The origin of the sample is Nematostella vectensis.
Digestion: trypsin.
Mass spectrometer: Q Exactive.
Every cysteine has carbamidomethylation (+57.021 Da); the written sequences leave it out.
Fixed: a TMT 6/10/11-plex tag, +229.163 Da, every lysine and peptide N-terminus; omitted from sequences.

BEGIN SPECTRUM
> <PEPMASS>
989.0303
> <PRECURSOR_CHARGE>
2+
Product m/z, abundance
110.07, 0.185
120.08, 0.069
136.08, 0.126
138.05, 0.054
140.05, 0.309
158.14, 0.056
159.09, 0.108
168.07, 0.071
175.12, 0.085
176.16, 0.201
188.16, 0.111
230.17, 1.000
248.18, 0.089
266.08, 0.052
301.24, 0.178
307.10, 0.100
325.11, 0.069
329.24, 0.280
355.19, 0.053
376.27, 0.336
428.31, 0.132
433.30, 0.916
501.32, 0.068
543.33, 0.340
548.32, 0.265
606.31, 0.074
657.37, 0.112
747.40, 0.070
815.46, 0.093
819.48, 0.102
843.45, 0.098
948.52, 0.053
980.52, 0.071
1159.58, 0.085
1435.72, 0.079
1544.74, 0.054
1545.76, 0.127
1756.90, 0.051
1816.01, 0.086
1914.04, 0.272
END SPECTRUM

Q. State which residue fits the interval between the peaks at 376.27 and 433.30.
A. The gap comes to 57.03. The residue that fits is glycine (G), residue mass 57.02.

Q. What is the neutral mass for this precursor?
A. 1976.046 Da, which is the difference m/z − 1.00728 multiplied by 2.

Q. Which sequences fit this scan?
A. VVDGGWWEGTLN[Deamidated]GK, probability 99%

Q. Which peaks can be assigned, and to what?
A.
- 376.27: y1
- 433.30: y2
- 548.32: y3
- 819.48: y6
- 948.52: y7
- 329.24: b1
- 428.31: b2
- 543.33: b3
- 657.37: b5
- 843.45: b6
- 1544.74: b12
- 301.24: a1
- 815.46: a6
- 159.09: W immonium
- 230.17: whole tag

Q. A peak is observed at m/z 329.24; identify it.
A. m/z 329.24 is identified as b1, representing the first residue (V), charge 1+.

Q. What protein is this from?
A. Rho guanine nucleotide exchange factor 7 (NEMVEDRAFT_v1g245940, A7SKW6), residues 203 to 216.

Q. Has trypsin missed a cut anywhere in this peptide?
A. The peptide contains none.